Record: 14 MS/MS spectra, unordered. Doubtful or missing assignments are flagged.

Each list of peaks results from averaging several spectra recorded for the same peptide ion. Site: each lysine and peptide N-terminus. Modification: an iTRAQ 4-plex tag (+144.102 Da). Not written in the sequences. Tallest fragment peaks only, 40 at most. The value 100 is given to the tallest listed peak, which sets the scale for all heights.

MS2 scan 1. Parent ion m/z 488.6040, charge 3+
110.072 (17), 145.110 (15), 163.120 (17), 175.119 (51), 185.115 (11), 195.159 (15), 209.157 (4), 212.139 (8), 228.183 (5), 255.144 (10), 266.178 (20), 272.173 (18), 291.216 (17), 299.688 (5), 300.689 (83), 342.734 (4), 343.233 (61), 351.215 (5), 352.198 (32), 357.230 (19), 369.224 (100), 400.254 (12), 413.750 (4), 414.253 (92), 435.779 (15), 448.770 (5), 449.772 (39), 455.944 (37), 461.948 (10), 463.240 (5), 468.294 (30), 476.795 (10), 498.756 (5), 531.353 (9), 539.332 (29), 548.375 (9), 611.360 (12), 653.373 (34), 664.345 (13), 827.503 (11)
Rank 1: KNS[Phospho]LNAVPPR 99%
Intensity explained: 74%; Protein: FYN-binding protein 1 (Fyb1, O35601)
Fragment annotation: y3 at 369.22 | b5-H3PO4++ at 414.25 | b3-H3PO4++ at 300.69 | y1 at 175.12 | b6-H3PO4++ at 449.77 | prec-H3PO4+++ at 455.94 | y6 at 653.37 | y3-NH3 at 352.20 | y4 at 468.29 | y5 at 539.33 | b2++ at 266.18 | b4-H3PO4++ at 357.23 | y2 at 272.17 | cleaved tag at 145.11 | b5-H3PO4 at 827.50 | y3++ at 185.12 | y2-NH3 at 255.14 | b2 at 531.35 | b5++ at 463.24 | b6++ at 498.76 | y3-H2O at 351.22 | b1++ at 209.16

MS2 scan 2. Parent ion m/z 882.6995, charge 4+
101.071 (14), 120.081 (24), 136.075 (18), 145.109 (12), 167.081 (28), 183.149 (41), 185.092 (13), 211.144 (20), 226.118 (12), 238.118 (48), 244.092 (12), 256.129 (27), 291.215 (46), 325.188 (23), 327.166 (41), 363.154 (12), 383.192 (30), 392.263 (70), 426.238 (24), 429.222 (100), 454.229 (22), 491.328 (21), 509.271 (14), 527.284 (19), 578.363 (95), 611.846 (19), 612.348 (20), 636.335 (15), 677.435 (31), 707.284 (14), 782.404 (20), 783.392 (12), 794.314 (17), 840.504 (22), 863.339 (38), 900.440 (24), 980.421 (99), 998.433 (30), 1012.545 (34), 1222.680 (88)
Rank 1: SNT[Phospho]PTSSVPSAAVTPLNESLQPLGDYVSVTK 80%; alternatively S[Phospho]NTPTSSVPSAAVTPLNESLQPLGDYVSVTK 10%
Localization is not certain.
Protein: C-Jun-amino-terminal kinase-interacting protein 3 (Mapk8ip3, Q9ESN9)
Fragment annotation under the best match: b3-H3PO4 at 429.22 | b8-H2O at 980.42 | y4 at 578.36 | y10 at 1222.68 | y2 at 392.26 | internal PSA-H2O at 238.12 | y1 at 291.22 | internal PSAA at 327.17 | internal PL-CO at 183.15 | y8 at 1012.55 | y5 at 677.44 | internal PLGD at 383.19 | b8 at 998.43 | internal PS-H2O at 167.08 | internal PSA at 256.13 | internal TPLN at 426.24 | internal PLN at 325.19 | internal PLNE at 454.23 | y6 at 840.50 | y3 at 491.33 | internal PL at 211.14 | y10++ iso1 at 612.35 | internal PSAAVT at 527.28 | y10++ at 611.85 | Imm-Y at 136.08 | b6-H2O at 794.31 | b5-H2O at 707.28 | Imm-Q at 101.07 | internal PS at 185.09 | internal QP at 226.12 | internal NE at 244.09 | cleaved tag at 145.11

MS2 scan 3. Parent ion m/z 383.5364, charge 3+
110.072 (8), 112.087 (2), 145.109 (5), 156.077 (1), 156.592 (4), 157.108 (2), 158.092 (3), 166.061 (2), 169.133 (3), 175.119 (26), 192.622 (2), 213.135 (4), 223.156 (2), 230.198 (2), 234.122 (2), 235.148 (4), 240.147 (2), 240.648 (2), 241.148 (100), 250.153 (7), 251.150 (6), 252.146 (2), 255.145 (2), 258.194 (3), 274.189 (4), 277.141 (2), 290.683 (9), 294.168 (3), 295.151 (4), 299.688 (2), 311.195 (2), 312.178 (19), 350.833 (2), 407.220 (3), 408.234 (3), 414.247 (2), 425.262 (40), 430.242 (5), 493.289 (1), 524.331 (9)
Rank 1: GAT[Phospho]PVPQVR 90%
Intensity explained: 30%; Protein: Proline-rich transmembrane protein 4 (Prrt4, B2RU40)
Fragment annotation: y8-H3PO4++ at 425.26 | y1 at 175.12 | y4++ at 250.15 | cleaved tag at 145.11 | y2 at 274.19 | y1-NH3 at 158.09 | y5++ at 299.69 | Imm-R-NH3 at 112.09 | y1-H2O at 157.11

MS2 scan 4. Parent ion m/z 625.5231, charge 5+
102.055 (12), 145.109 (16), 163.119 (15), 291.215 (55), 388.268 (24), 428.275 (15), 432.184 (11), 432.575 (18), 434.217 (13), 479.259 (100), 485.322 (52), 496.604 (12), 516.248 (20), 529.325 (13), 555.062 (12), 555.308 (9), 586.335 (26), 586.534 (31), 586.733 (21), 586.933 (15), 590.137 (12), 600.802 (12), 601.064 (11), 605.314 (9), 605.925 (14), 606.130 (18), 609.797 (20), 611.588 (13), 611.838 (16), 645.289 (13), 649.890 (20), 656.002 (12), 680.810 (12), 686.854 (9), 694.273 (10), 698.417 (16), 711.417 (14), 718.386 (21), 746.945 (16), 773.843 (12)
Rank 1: RAAS[Phospho]RDQLRDAS[Phospho]PPPAFKPEPPK 90%
Intensity explained: 34%; Protein: Tight junction protein 2 (Tjp2, Q9Z0U1)
Fragment annotation: y1 at 291.22 | y3 at 485.32 | y2 at 388.27 | y9++ at 649.89 | prec-H3PO4^5 iso1 at 606.13 | y11++ at 746.95 | cleaved tag at 145.11 | y10++ at 698.42 | y5 at 711.42 | prec-H3PO4^5 at 605.93 | Imm-E at 102.06

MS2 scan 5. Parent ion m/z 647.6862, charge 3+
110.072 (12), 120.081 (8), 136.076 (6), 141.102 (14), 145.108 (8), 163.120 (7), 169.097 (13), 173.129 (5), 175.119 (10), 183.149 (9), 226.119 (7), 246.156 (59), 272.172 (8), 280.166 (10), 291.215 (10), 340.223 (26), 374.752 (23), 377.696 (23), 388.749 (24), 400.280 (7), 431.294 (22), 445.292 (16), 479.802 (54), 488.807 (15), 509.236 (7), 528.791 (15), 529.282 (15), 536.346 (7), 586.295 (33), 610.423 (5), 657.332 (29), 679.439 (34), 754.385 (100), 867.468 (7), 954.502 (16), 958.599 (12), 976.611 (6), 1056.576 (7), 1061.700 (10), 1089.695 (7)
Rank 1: RVPLS[Phospho]PLSLPAGPADAR 99%
Intensity explained: 68%; Protein: CREB-regulated transcription coactivator 2 (Crtc2, Q3U182)
Fragment annotation: y8 at 754.39 | y2 at 246.16 | b5-H3PO4 at 679.44 | y6 at 586.30 | y7 at 657.33 | b5-H3PO4++ at 340.22 | b6-H3PO4++ at 388.75 | y8++ at 377.70 | b7-H3PO4++ at 445.29 | y10 at 954.50 | b8-H3PO4++ at 488.81 | b8-H2O++ at 528.79 | internal PA-CO at 141.10 | internal PA at 169.10 | y1 at 175.12 | cleaved tag at 145.11 | internal PAGPAD at 509.24 | b2 at 400.28 | internal PAG at 226.12 | y9 at 867.47 | b8-H2O at 1056.58 | b9-H3PO4 at 1089.70 | b8-H3PO4 at 976.61

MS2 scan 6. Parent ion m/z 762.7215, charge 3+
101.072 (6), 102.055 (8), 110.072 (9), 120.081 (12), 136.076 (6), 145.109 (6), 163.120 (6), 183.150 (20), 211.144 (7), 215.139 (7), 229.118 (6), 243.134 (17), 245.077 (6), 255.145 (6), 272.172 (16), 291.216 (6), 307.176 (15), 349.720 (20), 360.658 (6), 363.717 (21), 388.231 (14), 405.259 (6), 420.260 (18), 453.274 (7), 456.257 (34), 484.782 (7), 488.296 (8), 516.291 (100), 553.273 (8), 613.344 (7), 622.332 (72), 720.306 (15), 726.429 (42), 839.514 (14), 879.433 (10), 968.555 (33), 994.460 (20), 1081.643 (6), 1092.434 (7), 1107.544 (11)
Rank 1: ATAQPIIEILDEQPS[Phospho]PSPR 90%; alternatively ATAQPIIEILDEQPSPS[Phospho]PR 5%
Localization is not certain.
Intensity explained: 79%; Protein: Sp110 nuclear body protein (Sp110, Q8BVK9)
Fragment annotation under the best match: b4 at 516.29 | y6-H3PO4 at 622.33 | b6 at 726.43 | y4 at 456.26 | b8 at 968.56 | internal PI-CO at 183.15 | y9-H3PO4 at 994.46 | internal IE at 243.13 | y2 at 272.17 | y6 at 720.31 | b7 at 839.51 | b3 at 388.23 | y10-H3PO4 at 1107.54 | y8-H3PO4 at 879.43 | a4 at 488.30 | Imm-E at 102.06 | internal PIIE at 453.27 | b5 at 613.34 | y9 at 1092.43 | internal PI at 211.14 | internal IE-CO at 215.14 | internal DE at 245.08 | Imm-Q at 101.07 | y6++ at 360.66 | internal LD at 229.12 | cleaved tag at 145.11 | b9 at 1081.64 | y2-NH3 at 255.15

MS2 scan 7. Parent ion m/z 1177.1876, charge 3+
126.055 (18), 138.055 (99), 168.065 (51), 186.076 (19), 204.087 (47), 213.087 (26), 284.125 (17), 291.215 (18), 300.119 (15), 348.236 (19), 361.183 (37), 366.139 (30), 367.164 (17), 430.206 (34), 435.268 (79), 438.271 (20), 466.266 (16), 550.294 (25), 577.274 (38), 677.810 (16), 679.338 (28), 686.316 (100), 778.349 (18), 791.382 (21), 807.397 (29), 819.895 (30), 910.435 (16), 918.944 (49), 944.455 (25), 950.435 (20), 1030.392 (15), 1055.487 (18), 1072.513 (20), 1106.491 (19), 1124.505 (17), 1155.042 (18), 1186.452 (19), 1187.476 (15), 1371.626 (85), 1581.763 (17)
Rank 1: TDS[Phospho]FSNTASSPDATSPTGPLPSDQHQEDSGK 75%; alternatively TDSFS[Phospho]NTASSPDATSPTGPLPSDQHQEDSGK 15%; alternatively T[Phospho]DSFSNTASSPDATSPTGPLPSDQHQEDSGK 5%
Localization is not certain.
Protein: Rho GTPase-activating protein 25 (Arhgap25, Q8BYW1)
Fragment annotation under the best match: y11++ at 686.32 | y11 at 1371.63 | y3 at 435.27 | y16++ at 918.94 | b4-H3PO4 at 577.27 | b2 at 361.18 | b3-H3PO4 at 430.21 | y14++ at 819.90 | y6 at 807.40 | y5 at 679.34 | internal PD at 213.09 | y4 at 550.29 | y7 at 944.46 | y13++ at 791.38 | y8 at 1072.51 | b8-H3PO4 at 950.44 | y2 at 348.24 | y8-NH3 at 1055.49 | y1 at 291.22 | b6-H3PO4 at 778.35 | y13 at 1581.76 | internal PDA at 284.13 | b10-H3PO4 at 1124.51 | y16-NH3++ at 910.44 | internal PTGPL at 466.27 | y11-NH3++ at 677.81 | b8-H2O at 1030.39 | internal SPD at 300.12

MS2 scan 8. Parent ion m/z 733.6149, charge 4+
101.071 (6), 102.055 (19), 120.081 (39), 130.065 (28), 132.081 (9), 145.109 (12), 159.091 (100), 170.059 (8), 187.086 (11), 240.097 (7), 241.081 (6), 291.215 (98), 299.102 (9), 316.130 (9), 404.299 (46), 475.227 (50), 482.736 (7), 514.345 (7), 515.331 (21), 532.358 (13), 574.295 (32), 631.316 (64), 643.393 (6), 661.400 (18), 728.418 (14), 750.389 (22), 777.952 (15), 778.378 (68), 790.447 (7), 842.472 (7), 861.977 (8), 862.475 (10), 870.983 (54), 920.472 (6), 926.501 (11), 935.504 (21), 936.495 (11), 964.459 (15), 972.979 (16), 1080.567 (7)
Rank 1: SQDVGFWEGEVVRELS[Phospho]VEEQIK 99%
Intensity explained: 85%; Protein: LIM domain and actin-binding protein 1 (Lima1, Q9ERG0)
Fragment annotation: Imm-W at 159.09 | y1 at 291.22 | b6 at 778.38 | b5 at 631.32 | y14-H3PO4++ at 870.98 | b3 at 475.23 | y2 at 404.30 | Imm-F at 120.08 | b4 at 574.30 | a6 at 750.39 | y15-H3PO4++ at 935.50 | y3-NH3 at 515.33 | Imm-E at 102.06 | y4 at 661.40 | b16-H3PO4++ at 972.98 | b7 at 964.46 | y12-H3PO4++ at 777.95 | y11-H3PO4++ at 728.42 | y3 at 532.36 | cleaved tag at 145.11 | internal WE at 316.13 | y3-H2O at 514.35 | y5 at 790.45 | y13-H3PO4++ at 842.47 | y4-H2O at 643.39 | Imm-Q at 101.07

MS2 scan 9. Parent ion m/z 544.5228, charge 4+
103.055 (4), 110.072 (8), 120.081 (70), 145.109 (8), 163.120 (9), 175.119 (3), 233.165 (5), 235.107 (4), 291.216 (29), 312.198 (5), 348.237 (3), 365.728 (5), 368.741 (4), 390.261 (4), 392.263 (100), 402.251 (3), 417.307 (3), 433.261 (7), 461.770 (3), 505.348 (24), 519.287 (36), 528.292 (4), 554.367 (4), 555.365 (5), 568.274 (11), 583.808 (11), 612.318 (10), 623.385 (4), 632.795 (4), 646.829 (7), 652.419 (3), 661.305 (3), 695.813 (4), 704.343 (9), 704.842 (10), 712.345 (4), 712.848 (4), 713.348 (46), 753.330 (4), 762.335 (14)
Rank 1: KHS[Phospho]LEGDEGSDFITK 99%
Intensity explained: 85%; Protein: Gamma-taxilin (Txlng, Q8BHN1)
Fragment annotation: y2 at 392.26 | Imm-F at 120.08 | b11-H3PO4++ at 713.35 | b7-H3PO4++ at 519.29 | y1 at 291.22 | y3 at 505.35 | b11++ at 762.34 | b8-H3PO4++ at 583.81 | b7++ at 568.27 | b9-H3PO4++ at 612.32 | b3-NH3 at 704.34 | Imm-H at 110.07 | cleaved tag at 145.11 | b5-H3PO4++ at 433.26 | b3-H3PO4++ at 312.20 | b8++ at 632.80 | b4-H3PO4++ at 368.74 | b2 at 554.37 | b3-H3PO4 at 623.39 | b10-H2O++ at 695.81 | b11-H2O++ at 753.33 | y4 at 652.42 | b6-H3PO4++ at 461.77 | b9++ at 661.31 | b1 at 417.31

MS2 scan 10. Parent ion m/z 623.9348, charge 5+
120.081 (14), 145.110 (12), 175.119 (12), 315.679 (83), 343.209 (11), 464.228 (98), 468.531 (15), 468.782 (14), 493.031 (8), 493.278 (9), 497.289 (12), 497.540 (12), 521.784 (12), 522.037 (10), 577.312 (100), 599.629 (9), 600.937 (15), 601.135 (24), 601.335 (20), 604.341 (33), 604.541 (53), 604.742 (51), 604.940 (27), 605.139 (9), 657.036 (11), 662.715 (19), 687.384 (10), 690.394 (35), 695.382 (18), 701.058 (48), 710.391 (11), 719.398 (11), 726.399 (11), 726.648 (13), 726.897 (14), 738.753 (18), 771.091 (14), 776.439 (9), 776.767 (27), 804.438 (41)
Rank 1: FGDLLNIDDTAKRKS[Phospho]GLEMRPAR 60%; alternatively FGDLLNIDDT[Phospho]AKRKSGLEMRPAR 30%
Localization is not certain.
Protein: Sorbin and SH3 domain-containing protein 1 (Sorbs1, Q62417)
Fragment annotation under the best match: b4 at 577.31 | b3 at 464.23 | y5++ at 315.68 | prec-H3PO4^5 iso1 at 604.54 | prec-H3PO4^5 iso2 at 604.74 | b6 at 804.44 | b5 at 690.39 | prec-H3PO4^5 at 604.34 | prec-H3PO4^5 iso3 at 604.94 | Imm-F at 120.08 | cleaved tag at 145.11 | y1 at 175.12 | y3 at 343.21 | y14+++ at 657.04 | a6 at 776.44

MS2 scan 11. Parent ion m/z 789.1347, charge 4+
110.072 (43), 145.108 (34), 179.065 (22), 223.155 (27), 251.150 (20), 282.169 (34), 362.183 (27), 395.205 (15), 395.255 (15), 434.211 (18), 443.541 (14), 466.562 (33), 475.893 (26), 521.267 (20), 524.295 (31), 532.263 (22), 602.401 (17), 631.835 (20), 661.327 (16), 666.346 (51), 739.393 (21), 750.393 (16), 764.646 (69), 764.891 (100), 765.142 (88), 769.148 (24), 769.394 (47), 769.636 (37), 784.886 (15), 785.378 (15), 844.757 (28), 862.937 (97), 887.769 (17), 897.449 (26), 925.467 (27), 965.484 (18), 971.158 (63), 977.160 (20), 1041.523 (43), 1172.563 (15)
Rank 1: HIEPELAGRDS[Phospho]PVRAEMPGNLQHYGR 90%
Intensity explained: 60%; Protein: Vacuolar fusion protein CCZ1 homolog (Ccz1, Q8C1Y8)
Fragment annotation: prec-H3PO4++++ iso1 at 764.89 | y15++ at 862.94 | prec-H3PO4++++ iso2 at 765.14 | prec-H3PO4++++ at 764.65 | b11-H3PO4++ at 666.35 | Imm-H at 110.07 | y9 at 1041.52 | cleaved tag at 145.11 | b1 at 282.17 | b3 at 524.30 | y16-H3PO4++ at 897.45 | y4 at 532.26 | y9++ at 521.27 | b10++ at 631.84 | b16+++ at 661.33 | b5 at 750.39 | b2 at 395.26 | y3 at 395.21 | prec-NH3++++ at 784.89 | y10 at 1172.56

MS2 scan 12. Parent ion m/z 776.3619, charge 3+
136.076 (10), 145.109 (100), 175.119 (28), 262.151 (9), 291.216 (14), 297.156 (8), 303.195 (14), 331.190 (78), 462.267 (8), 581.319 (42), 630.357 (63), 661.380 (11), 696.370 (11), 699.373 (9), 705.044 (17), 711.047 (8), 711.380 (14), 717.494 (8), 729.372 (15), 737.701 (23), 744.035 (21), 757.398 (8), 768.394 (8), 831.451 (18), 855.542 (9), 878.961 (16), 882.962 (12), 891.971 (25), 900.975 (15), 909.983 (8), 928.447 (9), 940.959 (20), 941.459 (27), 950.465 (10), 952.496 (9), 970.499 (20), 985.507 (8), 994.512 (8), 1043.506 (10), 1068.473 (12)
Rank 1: WPFSGKTS[Phospho]PSSS[Phospho]PASLSR 65%; alternatively WPFS[Phospho]GKTSPSSS[Phospho]PASLSR 15%
Localization is not certain.
Fragment annotation under the best match: cleaved tag at 145.11 | b1 at 331.19 | y6 at 630.36 | b8-H3PO4++ at 581.32 | y1 at 175.12 | y10-H3PO4 at 970.50 | a1 at 303.20 | y10 at 1068.47 | internal PFSGK at 661.38 | y7-H3PO4 at 699.37 | y2 at 262.15 | y4 at 462.27

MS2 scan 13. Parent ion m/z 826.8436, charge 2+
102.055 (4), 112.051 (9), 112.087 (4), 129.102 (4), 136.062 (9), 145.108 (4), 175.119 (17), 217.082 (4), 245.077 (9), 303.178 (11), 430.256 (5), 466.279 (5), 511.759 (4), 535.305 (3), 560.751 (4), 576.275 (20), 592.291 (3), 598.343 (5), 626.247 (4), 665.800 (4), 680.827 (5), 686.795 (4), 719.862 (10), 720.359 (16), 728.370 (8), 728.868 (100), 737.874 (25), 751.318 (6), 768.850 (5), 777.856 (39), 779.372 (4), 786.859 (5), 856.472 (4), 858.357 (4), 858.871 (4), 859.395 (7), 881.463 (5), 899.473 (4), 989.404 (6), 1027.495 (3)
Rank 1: ERS[Phospho]VS[Phospho]VDSGEQR 60%; alternatively ERS[Phospho]VSVDS[Phospho]GEQR 25%
Localization is not certain.
Protein: B-cell CLL/lymphoma 9-like protein (Bcl9l, Q67FY2)
Fragment annotation under the best match: prec-H3PO4++ at 777.86 | y5 at 576.28 | y1 at 175.12 | y2 at 303.18 | y8-H3PO4 at 859.40 | b2 at 430.26 | b4-H3PO4 at 598.34 | Imm-R-NH3 at 112.09 | Imm-E at 102.06 | cleaved tag at 145.11

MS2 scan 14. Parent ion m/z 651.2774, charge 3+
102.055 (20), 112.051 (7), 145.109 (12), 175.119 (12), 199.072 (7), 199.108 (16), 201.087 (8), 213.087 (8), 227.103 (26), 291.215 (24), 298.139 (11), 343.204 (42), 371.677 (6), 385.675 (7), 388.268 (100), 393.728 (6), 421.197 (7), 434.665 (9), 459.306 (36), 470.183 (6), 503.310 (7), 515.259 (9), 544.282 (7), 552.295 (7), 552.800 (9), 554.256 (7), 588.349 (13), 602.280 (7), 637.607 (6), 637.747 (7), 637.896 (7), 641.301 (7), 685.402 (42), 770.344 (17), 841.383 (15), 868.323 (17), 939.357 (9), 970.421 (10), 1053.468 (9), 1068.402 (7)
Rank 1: TAS[Phospho]EGS[Phospho]EAETPEAPK 75%; alternatively T[Phospho]ASEGS[Phospho]EAETPEAPK 20%
Localization is not certain.
Protein: La-related protein 7 (Larp7, Q05CL8)
Fragment annotation under the best match: y2 at 388.27 | y5++ at 343.20 | y5 at 685.40 | y3 at 459.31 | internal PE at 227.10 | y1 at 291.22 | Imm-E at 102.06 | b7-H3PO4 at 868.32 | internal TP at 199.11 | y4 at 588.35 | cleaved tag at 145.11 | internal PEA at 298.14 | b4-H3PO4 at 515.26 | b8-H3PO4 at 939.36 | internal EA at 201.09 | b9-H3PO4 at 1068.40 | y6++ at 393.73

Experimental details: The analysed material came from Mus musculus. Note that fragmentation was by HCD.